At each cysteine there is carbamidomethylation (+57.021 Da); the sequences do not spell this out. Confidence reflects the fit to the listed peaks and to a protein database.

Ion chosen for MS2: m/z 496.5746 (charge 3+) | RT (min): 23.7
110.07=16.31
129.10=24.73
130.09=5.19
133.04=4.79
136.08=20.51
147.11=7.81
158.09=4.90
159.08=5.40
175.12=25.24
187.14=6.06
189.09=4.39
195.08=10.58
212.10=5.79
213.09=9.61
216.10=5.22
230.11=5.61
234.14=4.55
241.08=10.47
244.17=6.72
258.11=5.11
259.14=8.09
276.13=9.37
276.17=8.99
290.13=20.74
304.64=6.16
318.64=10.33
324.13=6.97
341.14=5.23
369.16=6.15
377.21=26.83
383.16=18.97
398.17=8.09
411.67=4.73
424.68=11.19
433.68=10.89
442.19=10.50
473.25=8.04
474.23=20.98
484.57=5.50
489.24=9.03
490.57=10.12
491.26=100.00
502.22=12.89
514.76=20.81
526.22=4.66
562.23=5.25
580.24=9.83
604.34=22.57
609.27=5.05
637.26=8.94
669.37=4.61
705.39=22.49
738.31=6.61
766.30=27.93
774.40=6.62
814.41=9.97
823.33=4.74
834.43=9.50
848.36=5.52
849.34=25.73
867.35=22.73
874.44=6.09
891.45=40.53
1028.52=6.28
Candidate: QETTHGQ[+0.9840]TINTTR
Estimated probability: 0.99
Modified residues: deamidation on Q7 | Calculated monoisotopic mass: 1486.7012 Da | Source protein: Filaggrin-2 (FLG2, Q5D862) | Residues the ladder does not order: Q1-E2
Assigned peaks:
175.12  y1
276.17  y2
377.21  y3
491.26  y4
604.34  y5
705.39  y6
834.43  y7
891.45  y8
1028.52  y9
514.76  y9 2+
258.11  b2
158.09  y1-NH3
259.14  y2-NH3
473.25  y4-H2O
474.23  y4-NH3
241.08  b2-NH3
341.14  b3-H2O
442.19  b4-H2O
580.24  b5-NH3
290.13  b5-H2O 2+
637.26  b6-NH3
318.64  b6-H2O 2+
766.30  b7-NH3
383.16  b7-H2O 2+
867.35  b8-NH3
433.68  b8-H2O 2+
230.11  a2
490.57  precursor-H2O 3+
216.10  int(NT)
324.13  int(HGQ[+0.9840])
110.07  imm H

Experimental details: Sample organism: Homo sapiens. Sample conditions: clinical group: histologically normal; time: adult; material: CD8+ T cells; extract: SDS-PAGE gel protein fractionation; method: gel fractionation, LTQ Orbitrap Elite; fraction: 01. Digest: trypsin. The data were collected using HCD fragmentation.